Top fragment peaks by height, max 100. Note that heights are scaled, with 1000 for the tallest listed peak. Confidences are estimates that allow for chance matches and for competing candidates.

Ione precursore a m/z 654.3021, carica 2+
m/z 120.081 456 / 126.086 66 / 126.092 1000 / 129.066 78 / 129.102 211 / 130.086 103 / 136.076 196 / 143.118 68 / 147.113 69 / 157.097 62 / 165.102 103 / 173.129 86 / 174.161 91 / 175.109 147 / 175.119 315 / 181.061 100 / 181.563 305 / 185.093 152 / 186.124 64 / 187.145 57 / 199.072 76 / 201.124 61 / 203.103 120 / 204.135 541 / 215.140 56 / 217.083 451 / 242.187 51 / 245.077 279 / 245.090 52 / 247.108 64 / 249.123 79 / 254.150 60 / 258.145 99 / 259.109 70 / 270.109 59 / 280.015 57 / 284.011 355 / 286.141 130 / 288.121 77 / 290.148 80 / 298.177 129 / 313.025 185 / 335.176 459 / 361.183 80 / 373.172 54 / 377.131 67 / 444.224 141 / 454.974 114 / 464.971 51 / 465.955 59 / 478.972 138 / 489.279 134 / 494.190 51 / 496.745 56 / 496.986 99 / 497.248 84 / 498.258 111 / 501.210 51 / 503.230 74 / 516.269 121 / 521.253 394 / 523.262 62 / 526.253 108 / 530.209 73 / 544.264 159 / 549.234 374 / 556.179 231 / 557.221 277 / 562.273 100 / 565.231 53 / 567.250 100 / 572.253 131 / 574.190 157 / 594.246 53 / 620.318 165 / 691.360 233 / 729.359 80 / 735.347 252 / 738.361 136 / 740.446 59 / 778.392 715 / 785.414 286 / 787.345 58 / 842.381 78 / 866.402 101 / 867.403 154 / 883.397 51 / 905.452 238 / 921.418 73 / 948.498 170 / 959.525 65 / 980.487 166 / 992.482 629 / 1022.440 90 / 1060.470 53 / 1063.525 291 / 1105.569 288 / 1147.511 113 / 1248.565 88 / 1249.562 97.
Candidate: DEDK[Acetyl]SK[Acetyl]WMGK, good
PTMs: acetylation on K4 and acetylation on K6 | Elemental formula: C56H86N14O20S | Precursor error: +2.5 ppm | From protein: Enolase 2 (ENO2, P00925) | Species: Saccharomyces cerevisiae | Measured neutral mass: 1306.590 Da
Marked peaks:
126.092,immonium K(ac)-NH3
129.102,y1-H2O
130.086,y1-NH3
143.118,immonium K(ac)
147.113,y1
186.124,y2-H2O
204.135,y2
217.083,a2
245.077,b2
335.176,y3
373.172,internal-DK[Acetyl]S
444.224,internal-SK[Acetyl]W
521.253,y4
523.262,y8-H2O++
530.209,b4
691.360,y5
778.392,y6
787.345,b6
948.498,y7
1063.525,y8

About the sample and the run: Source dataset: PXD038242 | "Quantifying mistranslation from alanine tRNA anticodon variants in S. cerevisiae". The sample originates from Saccharomyces cerevisiae. Experimental condition: material: cells; medium: medium lacking leucine and uracil. Digestion protease: trypsin. Acquisition details: instrument Orbitrap Eclipse, fragmentation HCD.